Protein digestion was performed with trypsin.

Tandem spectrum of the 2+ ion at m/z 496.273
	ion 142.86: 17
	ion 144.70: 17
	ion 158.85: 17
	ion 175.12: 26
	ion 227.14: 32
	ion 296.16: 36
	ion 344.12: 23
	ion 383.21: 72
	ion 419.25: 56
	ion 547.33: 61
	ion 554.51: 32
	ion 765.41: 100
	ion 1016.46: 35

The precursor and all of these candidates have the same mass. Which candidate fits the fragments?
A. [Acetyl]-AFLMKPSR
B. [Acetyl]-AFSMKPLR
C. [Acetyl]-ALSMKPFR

Answer: C ([Acetyl]-ALSMKPFR).

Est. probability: 98%
Marked peaks: [(175.12, "y1"), (419.25, "y3"), (547.33, "y4"), (765.41, "y6"), (383.21, "y6^2"), (227.14, "b2"), (296.16, "b3-18")]